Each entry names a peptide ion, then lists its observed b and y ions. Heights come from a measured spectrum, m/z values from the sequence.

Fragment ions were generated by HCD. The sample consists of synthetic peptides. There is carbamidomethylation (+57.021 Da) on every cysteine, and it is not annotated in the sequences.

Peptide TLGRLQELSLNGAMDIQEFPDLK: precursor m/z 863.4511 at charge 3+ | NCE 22
147.113 | 152 = y1
215.139 | 66 = b2
260.197 | 124 = y2
456.269 | 71 = b8(2+)
472.277 | 999 = y4
499.785 | 137 = b9(2+)
556.327 | 76 = b10(2+)
613.349 | 180 = b11(2+)
618.302 | 67 = y10(2+)
619.345 | 367 = y5
641.859 | 201 = b12(2+)
677.378 | 299 = b13(2+)
742.898 | 113 = b14(2+)
748.388 | 301 = y6
798.447 | 173 = b7
800.412 | 291 = b15(2+)
839.411 | 113 = y15(2+)
876.446 | 430 = y7
911.531 | 218 = b8
985.504 | 89 = b18(2+)
989.530 | 220 = y8
998.563 | 225 = b9
1104.557 | 441 = y9
1111.647 | 198 = b10
1235.598 | 299 = y10
1363.656 | 156 = y12

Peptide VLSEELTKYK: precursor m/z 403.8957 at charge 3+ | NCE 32
147.113 | 273 = y1
213.160 | 250 = b2
270.163 | 18 = y4(2+)
310.176 | 571 = y2
326.705 | 36 = y5(2+)
391.226 | 59 = y6(2+)
429.234 | 16 = b4
438.271 | 301 = y3
455.748 | 78 = y7(2+)
499.264 | 502 = y8(2+)
539.319 | 709 = y4
555.806 | 101 = y9(2+)
652.403 | 636 = y5
781.445 | 999 = y6
910.488 | 290 = y7
997.520 | 415 = y8

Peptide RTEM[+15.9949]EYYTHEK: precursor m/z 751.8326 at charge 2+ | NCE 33
147.113 | 137 = y1
276.155 | 712 = y2
387.199 | 303 = b3
413.214 | 764 = y3
514.262 | 401 = y4
614.259 | 572 = b9(2+)
663.277 | 201 = b5
677.325 | 175 = y5
678.780 | 999 = b10(2+)
826.340 | 278 = b6
989.403 | 311 = b7
1090.451 | 960 = b8
1227.510 | 333 = b9

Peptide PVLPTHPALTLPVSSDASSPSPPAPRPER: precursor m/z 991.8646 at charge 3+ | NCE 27
175.119 | 61 = y1
197.128 | 390 = b2
310.213 | 280 = b3
407.265 | 16 = b4
460.259 | 39 = y8(2+)
508.313 | 43 = b5
552.301 | 25 = y10(2+)
595.817 | 22 = y11(2+)
645.372 | 320 = b6
674.852 | 232 = y13(2+)
742.425 | 20 = b7
775.882 | 15 = y15(2+)
813.448 | 18 = b16(2+)
813.462 | 18 = b8
917.458 | 100 = y18(2+)
974.000 | 43 = y19(2+)
1024.524 | 64 = y20(2+)
1081.066 | 30 = y21(2+)
1116.585 | 64 = y22(2+)
1140.678 | 19 = b11
1165.111 | 999 = y23(2+)
1233.640 | 90 = y24(2+)
1284.164 | 50 = y25(2+)
1332.691 | 454 = y26(2+)
1348.697 | 35 = y13
1389.233 | 38 = y27(2+)
1400.237 | 23 = b28(2+)

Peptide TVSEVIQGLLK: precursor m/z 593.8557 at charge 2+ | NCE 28
147.113 | 107 = y1
201.123 | 725 = b2
260.197 | 83 = y2
288.155 | 35 = b3
417.198 | 36 = b4
430.302 | 65 = y4
558.361 | 72 = y5
671.445 | 190 = y6
770.513 | 160 = y7
814.430 | 21 = b8
899.556 | 101 = y8
986.588 | 999 = y9

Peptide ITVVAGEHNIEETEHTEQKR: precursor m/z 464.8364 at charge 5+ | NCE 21
175.119 | 9 = y1
215.139 | 134 = b2
216.140 | 25 = y3(2+)
266.812 | 3 = y6(3+)
314.207 | 9 = b3
331.185 | 5 = y5(2+)
343.509 | 12 = y8(3+)
399.714 | 23 = y6(2+)
413.276 | 10 = b4
431.272 | 3 = y3
461.243 | 109 = b9(2+)
464.236 | 13 = y7(2+)
467.232 | 6 = y11(3+)
505.246 | 6 = y12(3+)
514.760 | 35 = y8(2+)
517.785 | 3 = b10(2+)
550.933 | 19 = y13(3+)
579.281 | 56 = y9(2+)
593.947 | 6 = y14(3+)
612.954 | 177 = y15(3+)
630.634 | 62 = b17(3+)
636.633 | 999 = y16(3+)
643.802 | 35 = y10(2+)
661.363 | 8 = y5
669.656 | 754 = y17(3+)
673.320 | 7 = b18(3+)
700.344 | 11 = y11(2+)
702.679 | 24 = y18(3+)
757.366 | 15 = y12(2+)
798.422 | 4 = y6
825.895 | 9 = y13(2+)
918.927 | 7 = y15(2+)
921.479 | 3 = b9